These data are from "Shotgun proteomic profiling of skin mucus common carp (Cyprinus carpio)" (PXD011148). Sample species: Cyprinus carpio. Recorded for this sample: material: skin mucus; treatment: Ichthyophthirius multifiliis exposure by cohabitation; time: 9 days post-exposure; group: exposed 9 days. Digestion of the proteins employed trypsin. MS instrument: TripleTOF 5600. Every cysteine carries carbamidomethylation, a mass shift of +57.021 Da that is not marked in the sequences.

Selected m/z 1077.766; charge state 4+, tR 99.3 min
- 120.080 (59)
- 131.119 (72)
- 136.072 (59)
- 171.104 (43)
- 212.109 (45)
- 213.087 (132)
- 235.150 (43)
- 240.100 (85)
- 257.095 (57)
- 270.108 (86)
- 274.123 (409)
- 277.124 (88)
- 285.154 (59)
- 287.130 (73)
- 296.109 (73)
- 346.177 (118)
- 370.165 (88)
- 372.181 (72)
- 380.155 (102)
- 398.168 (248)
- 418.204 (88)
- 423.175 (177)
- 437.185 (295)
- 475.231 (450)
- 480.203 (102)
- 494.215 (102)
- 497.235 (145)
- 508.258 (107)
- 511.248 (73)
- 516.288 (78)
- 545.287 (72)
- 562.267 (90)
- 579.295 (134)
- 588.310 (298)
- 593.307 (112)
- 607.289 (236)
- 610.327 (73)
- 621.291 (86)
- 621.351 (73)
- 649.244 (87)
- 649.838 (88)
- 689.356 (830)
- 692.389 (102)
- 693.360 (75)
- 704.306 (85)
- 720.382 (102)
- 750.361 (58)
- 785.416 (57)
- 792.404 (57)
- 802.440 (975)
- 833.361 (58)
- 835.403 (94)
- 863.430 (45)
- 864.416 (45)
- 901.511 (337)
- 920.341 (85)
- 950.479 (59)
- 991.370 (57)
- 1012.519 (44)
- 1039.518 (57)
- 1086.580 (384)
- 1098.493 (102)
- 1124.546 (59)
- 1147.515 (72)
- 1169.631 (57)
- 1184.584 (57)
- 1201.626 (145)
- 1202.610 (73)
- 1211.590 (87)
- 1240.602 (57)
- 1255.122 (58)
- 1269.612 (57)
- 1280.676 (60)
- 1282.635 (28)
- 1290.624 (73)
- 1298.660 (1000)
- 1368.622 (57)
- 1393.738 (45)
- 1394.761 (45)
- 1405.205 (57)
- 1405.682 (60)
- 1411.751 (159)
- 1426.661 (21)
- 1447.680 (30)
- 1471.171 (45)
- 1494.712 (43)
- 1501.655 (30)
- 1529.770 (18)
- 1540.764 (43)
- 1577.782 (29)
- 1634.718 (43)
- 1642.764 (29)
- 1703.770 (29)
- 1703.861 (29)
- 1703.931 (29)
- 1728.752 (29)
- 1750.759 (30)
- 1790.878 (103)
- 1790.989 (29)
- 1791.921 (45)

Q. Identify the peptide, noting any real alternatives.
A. LCYVALDFEQEMGTAASSSSLEKSYELPDGQVITIGNER (90%); or LCYVALDFENEMATAASSSSLEKSYELPDGQVITIGNER (10%)
The fragments do not clearly separate these candidates.

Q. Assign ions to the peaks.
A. imm(F) 120.080 | int(PD) 213.087 | int(PDG) 270.108 | b2 274.123 | int(GQV) 285.154 | y2-NH3 287.130 | int(PDGQ) 398.168 | y3 418.204 | b3 437.185 | y4 475.231 | int(PDGQV) 497.235 | a5 579.295 | y5 588.310 | b5 607.289 | y12 2+ 649.838 | y6 689.356 | b6 720.382 | y7-NH3 785.416 | y7 802.440 | b7 835.403 | y8 901.511 | y10 1086.580 | y11-NH3 1184.584 | y11 1201.626 | y22-H2O 2+ 1202.610 | y22 2+ 1211.590 | y23 2+ 1255.122 | y12-H2O 1280.676 | y24 2+ 1290.624 | y12 1298.660 | b11 1368.622 | y13-H2O 1393.738 | y27 2+ 1405.205 | y13 1411.751 | y15 1703.861 | b15 1728.752 | y16 1790.878

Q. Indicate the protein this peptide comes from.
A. Actin, cytoplasmic 1 (actb, P83750), residues 216 to 254; the same sequence is also encoded elsewhere (other genes: 4).